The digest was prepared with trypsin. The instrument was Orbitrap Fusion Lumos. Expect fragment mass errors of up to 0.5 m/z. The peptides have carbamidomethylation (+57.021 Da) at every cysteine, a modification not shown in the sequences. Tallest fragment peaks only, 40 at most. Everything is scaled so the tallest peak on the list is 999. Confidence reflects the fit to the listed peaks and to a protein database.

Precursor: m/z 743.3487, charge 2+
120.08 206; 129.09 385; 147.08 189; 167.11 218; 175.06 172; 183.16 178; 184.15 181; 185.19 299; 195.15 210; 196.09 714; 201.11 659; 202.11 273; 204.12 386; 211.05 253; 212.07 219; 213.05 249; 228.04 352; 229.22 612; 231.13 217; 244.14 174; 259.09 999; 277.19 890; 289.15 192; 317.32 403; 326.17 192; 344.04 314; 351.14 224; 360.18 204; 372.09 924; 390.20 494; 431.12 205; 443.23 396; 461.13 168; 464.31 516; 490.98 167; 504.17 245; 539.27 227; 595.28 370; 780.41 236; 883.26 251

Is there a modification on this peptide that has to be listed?
Yes, it has oxidation on M2.

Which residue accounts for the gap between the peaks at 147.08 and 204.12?
The peaks are 57.04 apart, matching glycine (G) with residue mass 57.02.

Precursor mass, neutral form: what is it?
Neutral mass: 1484.683 Da; formula: (m/z − 1.00728) × 2.

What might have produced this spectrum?
* EM[+15.9949]LAAACQMFLGK 99%

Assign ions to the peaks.
259.09 b(2)-H2O, 372.09 b(3)-H2O, 277.19 b(2), 464.31 y(4), 390.20 b(3), 317.32 y(3), 443.23 b(4)-H2O, 204.12 y(2), 129.09 y(1)-H2O, 595.28 y(5), 883.26 y(7), 504.17 a(5), 120.08 imm(F), 147.08 y(1), 461.13 b(4)

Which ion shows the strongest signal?
The identity of the m/z 259.09 peak is b(2)-H2O: the first 2 residues (EM), charge 1+ after loss of water.